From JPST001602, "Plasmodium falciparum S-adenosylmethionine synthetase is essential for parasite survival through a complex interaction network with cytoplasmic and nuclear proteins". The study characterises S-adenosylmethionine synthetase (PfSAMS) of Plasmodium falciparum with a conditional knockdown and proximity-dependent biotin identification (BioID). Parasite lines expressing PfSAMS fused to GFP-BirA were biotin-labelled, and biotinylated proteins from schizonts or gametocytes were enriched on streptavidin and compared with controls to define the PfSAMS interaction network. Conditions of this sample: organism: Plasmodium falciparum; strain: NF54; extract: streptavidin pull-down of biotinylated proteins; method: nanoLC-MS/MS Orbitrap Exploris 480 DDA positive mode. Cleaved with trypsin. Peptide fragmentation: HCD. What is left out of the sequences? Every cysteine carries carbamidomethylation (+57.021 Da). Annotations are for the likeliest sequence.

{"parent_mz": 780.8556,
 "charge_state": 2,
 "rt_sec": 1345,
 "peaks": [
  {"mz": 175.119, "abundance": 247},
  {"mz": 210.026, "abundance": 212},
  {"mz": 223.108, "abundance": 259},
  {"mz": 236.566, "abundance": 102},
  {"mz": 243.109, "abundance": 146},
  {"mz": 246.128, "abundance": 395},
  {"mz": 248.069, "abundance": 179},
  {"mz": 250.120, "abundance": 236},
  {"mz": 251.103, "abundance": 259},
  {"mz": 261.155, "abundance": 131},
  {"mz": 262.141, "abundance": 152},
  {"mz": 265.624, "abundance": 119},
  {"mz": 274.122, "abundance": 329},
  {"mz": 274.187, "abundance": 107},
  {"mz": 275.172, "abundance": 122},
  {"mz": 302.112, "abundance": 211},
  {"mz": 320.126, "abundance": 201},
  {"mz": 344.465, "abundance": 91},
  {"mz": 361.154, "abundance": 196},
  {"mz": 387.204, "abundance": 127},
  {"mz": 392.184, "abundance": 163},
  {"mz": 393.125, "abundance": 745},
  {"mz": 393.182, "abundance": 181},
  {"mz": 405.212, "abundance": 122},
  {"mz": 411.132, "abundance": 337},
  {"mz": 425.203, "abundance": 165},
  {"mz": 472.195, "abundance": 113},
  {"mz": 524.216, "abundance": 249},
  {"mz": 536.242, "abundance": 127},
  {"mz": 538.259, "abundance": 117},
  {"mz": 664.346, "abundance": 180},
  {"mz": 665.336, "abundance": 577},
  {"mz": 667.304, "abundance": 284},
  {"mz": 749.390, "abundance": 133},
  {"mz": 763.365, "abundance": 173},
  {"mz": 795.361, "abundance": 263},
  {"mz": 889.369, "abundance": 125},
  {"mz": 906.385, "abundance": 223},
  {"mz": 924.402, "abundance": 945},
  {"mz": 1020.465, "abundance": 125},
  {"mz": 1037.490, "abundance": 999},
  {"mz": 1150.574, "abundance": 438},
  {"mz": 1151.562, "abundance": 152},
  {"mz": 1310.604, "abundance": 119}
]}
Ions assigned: {"223.108": "a2", "243.109": "int. QN", "246.128": "int. CL-28", "248.069": "int. SC", "251.103": "b2", "262.141": "y2", "274.122": "int. CL", "361.154": "int. SCL", "387.204": "int. CLI", "393.125": "b3-18", "411.132": "b3", "425.203": "y3", "524.216": "b4", "536.242": "y4-17", "667.304": "y5", "795.361": "y6", "906.385": "y7-18", "924.402": "y7", "1020.465": "y8-17", "1037.490": "y8", "1150.574": "y9", "1310.604": "y10"}
Top hit: YSCLIEQNQYDK
P(correct): 0.99
Formula: C67H101N17O24S
Calculated mass: 1559.6926 Da
Share of listed intensity explained: 65%
Bond coverage: 8 of 11
Order not shown by the fragments: Y1-S2, N8-Q9, D11-K12